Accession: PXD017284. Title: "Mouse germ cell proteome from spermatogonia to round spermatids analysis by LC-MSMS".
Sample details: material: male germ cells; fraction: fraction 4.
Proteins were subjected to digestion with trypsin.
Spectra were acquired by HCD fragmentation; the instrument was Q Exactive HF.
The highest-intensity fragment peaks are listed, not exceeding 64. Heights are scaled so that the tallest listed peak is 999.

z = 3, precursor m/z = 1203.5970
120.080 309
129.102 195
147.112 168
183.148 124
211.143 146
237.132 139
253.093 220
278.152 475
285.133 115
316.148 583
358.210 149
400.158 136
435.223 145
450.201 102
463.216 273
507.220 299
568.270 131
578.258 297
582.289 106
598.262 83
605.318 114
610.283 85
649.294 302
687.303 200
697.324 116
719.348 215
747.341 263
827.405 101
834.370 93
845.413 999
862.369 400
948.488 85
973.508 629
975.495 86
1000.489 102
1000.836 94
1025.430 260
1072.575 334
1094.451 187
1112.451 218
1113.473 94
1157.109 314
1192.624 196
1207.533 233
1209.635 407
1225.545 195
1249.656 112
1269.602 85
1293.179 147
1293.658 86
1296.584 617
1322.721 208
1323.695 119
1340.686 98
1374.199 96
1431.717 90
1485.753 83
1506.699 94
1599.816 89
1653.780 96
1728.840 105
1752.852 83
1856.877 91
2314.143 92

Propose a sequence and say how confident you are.
SDLFFHDYSIAPLFVQENYLHVKPVAAGGDMK
Probability correct: 99%
Not ruled out: none close

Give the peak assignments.
| m/z | ion |
|---|---|
| 845.413 | y9 |
| 973.508 | y10 |
| 1296.584 | b11 |
| 316.148 | b3 |
| 278.152 | y2 |
| 1209.635 | y12 |
| 862.369 | b7 |
| 1072.575 | y11 |
| 1157.109 | y21++ |
| 120.080 | Imm-F |
| 649.294 | y7 |
| 507.220 | y5 |
| 578.258 | y6 |
| 463.216 | b4 |
| 747.341 | b6 |
| 1025.430 | b8 |
| 1207.533 | b10-H2O |
| 253.093 | int. HD |
| 1112.451 | b9 |
| 719.348 | a6 |
| 1322.721 | y13 |
| 1192.624 | y22++ |
| 1225.545 | b10 |
| 129.102 | y1-H2O |
| 1094.451 | b9-H2O |
| 147.112 | y1 |
| 358.210 | int. PLF |
| 211.143 | int. PL |
| 435.223 | a4 |
| 237.132 | int. HV |
| 400.158 | int. FHD |
| 183.148 | int. PL-CO |
| 697.324 | b12++ |
| 285.133 | int. FH |
| 605.318 | y12++ |
| 582.289 | a5 |
| 450.201 | y4 |
| 827.405 | b14++ |
| 1653.780 | b14 |
| 1374.199 | y25++ |
| 1506.699 | b13 |
| 834.370 | a7 |
| 1431.717 | y26++ |
| 1599.816 | y15 |
| 610.283 | b5 |
| 1752.852 | b15 |